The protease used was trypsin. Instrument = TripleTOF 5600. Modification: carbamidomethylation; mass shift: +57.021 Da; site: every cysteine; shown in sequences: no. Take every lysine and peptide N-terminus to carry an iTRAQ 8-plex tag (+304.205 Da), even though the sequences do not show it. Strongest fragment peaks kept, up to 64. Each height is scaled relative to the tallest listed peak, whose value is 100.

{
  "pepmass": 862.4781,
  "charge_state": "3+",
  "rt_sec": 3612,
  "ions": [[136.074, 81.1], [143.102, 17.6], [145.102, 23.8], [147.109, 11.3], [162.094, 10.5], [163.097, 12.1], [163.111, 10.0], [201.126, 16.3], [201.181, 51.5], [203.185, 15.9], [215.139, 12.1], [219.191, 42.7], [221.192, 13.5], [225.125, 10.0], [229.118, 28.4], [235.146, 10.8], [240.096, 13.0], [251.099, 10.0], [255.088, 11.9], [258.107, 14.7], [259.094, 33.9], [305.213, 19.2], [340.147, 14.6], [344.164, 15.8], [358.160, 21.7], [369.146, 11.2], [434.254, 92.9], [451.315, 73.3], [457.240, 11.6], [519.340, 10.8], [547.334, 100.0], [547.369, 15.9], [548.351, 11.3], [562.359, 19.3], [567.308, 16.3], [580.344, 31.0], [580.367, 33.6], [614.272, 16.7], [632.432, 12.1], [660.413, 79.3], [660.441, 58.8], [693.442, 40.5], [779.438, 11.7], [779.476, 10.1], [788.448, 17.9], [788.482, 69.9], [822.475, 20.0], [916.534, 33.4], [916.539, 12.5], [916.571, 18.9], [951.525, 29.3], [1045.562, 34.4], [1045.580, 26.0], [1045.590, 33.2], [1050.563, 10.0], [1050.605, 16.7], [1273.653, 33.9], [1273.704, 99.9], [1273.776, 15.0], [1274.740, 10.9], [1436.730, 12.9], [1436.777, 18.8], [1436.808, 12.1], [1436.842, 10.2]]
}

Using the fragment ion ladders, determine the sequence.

The uncharged mass of the precursor at m/z 862.4781 (3+) is 2584.412 Da.

With water plus a proton (19.018) as the starting point, the y ladder from the C-terminus reads:
y1 451.315: +432.297 = K(+304.21)
y2 580.367: +129.052 = E
y3 693.442: +113.075 = L/I
y4 822.475: +129.033 = E
y5 951.525: +129.050 = E
y6 1050.605: +99.080 = V
Last y ion to MH+: 1534.81 = an unread stretch

With a proton (1.007) as the starting point, the b ladder from the N-terminus reads:
b1 434.254: +433.247 = E with the terminal +304.21
b2 547.334: +113.080 = L/I
b3 660.413: +113.079 = L/I
b4 788.482: +128.069 = Q
b5 916.539: +128.057 = Q
b6 1045.580: +129.041 = E
b8 1273.704: +228.124 = a gap consistent with D + L/I, or E + V
b9 1436.777: +163.073 = Y

Between the cleavages of b 1436.777 and y 1050.605, by the precursor mass: 99.05 = V

Reading, N- to C-terminus: ELLQQE[gap 228.124]YVVEELEK (unresolved stretches are given as masses). Each L may be isoleucine.

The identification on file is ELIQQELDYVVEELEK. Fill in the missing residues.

LD weighs 228.111, for the gap of 228.124.
The whole peptide comes to 2584.410 Da, against 2584.412 measured.

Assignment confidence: 0.99
Fragment annotation: immonium Y (136.074); internal-LD (229.118); internal-QE-H2O (240.096); internal-QE (258.107); tag ion (305.213); internal-ELD-H2O (340.147); internal-ELD (358.160); b1 (434.254); y1 (451.315); a2 (519.340); b2 (547.334); y2-H2O (562.359); y2 (580.367); a3 (632.432); b3 (660.413); y3 (693.442); b4 (788.482); y4 (822.475); b5 (916.539); y5 (951.525); b6 (1045.580); y6 (1050.605); b8 (1273.704); b9 (1436.777)